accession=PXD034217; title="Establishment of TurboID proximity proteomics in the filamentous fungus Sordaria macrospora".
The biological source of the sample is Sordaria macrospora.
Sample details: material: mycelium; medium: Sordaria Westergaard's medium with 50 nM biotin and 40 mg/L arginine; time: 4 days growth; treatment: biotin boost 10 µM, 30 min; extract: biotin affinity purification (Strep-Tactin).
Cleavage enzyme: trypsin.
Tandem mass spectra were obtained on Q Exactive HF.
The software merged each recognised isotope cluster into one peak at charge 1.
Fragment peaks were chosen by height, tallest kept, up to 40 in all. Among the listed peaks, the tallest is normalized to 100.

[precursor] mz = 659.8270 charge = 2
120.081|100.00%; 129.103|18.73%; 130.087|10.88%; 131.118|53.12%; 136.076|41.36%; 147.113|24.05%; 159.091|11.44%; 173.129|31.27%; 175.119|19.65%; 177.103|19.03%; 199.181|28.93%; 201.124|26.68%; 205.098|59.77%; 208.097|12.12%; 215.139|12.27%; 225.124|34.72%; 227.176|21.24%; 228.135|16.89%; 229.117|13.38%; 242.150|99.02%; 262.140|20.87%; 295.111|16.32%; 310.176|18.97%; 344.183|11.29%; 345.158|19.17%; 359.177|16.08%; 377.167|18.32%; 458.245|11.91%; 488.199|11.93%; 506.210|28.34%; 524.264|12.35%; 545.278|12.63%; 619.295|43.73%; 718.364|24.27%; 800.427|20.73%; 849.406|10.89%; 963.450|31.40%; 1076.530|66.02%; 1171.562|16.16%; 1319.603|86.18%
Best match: FGAS[Formyl]GAYLDVYK (0.75); anything else (0.25)
Precursor neutral mass: 1317.639 Da
Identified fragments: {"y(1)": 147.113, "y(2)": 310.176, "y(4)": 524.264, "y(6)": 800.427, "y(11)": 1171.562, "b(2)": 205.098, "y(1)-H2O": 129.103, "y(1)-NH3": 130.087, "a(2)": 177.103, "imm(F)": 120.081, "imm(Y)": 136.076}